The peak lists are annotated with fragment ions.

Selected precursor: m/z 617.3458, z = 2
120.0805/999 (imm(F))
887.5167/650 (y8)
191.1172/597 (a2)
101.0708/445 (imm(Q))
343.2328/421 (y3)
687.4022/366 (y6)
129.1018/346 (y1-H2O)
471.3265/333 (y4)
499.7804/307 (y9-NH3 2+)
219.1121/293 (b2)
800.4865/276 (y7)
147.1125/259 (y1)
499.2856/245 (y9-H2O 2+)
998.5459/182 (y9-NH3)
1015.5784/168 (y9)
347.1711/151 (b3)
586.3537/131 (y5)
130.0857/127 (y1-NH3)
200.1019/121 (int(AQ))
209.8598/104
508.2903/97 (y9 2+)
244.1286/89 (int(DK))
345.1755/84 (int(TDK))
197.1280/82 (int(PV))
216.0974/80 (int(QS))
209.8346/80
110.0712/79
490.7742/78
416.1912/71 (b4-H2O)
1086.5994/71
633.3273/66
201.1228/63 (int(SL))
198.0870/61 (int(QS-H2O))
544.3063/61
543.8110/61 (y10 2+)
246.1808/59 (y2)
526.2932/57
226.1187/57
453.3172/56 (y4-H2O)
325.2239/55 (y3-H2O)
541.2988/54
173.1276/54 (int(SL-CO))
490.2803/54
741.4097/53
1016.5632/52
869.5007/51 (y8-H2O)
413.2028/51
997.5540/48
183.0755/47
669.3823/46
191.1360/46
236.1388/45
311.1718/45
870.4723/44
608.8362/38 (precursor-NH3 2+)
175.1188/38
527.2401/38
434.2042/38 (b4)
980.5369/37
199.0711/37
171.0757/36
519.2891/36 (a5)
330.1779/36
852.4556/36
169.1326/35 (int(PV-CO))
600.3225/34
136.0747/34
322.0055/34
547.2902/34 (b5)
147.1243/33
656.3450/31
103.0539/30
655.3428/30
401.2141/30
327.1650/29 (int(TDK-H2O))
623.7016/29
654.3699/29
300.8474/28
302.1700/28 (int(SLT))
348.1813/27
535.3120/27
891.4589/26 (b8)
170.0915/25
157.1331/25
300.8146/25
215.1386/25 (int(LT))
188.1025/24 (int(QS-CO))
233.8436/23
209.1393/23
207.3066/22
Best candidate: FAQSLTDKPVK
Probability: 0.99
Modified residues: none
Calculated monoisotopic mass: 1232.6765 Da
Mass error: +0.5 ppm
Cleavages seen: 10 of 10
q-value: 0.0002
Precursor neutral mass: 1232.677 Da

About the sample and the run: Proteins were subjected to digestion with trypsin. Instrument used: Q Exactive HF.